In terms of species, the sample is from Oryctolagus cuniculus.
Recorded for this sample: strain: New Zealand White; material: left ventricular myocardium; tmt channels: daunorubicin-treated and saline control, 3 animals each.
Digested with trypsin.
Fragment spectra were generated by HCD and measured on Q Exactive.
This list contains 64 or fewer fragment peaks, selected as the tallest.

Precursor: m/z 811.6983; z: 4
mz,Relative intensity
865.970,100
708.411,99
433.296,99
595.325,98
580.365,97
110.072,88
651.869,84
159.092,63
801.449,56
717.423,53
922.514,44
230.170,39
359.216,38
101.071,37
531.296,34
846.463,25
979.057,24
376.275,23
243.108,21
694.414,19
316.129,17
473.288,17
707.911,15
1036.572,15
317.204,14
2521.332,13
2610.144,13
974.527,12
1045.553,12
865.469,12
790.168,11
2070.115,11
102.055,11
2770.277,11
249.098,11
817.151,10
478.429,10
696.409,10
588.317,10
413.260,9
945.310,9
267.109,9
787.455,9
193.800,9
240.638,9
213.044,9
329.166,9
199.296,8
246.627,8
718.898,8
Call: [TMT6plex]-SVDGK[TMT6plex]EDLIWELLNQAQEHFGK[TMT6plex] [high, 99%]
Calculated monoisotopic mass: 3242.7544 Da; Precursor error: +3.0 ppm; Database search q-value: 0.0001; Neutral mass: 3242.764 Da; Order not shown by the fragments: V2-D3, E6-D7, N14-Q15
What each peak is:
101.071  immonium Q
102.055  immonium E
110.072  immonium H
159.092  immonium W
230.170  tag ion
243.108  internal-NQ
249.098  internal-EH-H2O
267.109  internal-EH
316.129  internal-WE
317.204  b1
359.216  y4++
376.275  y1
433.296  y2
473.288  b5++
531.296  b3
580.365  y3
588.317  b4
595.325  b7++
651.869  b8++
708.411  b9++
717.423  y4
801.449  b10++
846.463  y5
865.970  b11++
922.514  b12++
974.527  y6
979.057  b13++
1045.553  y7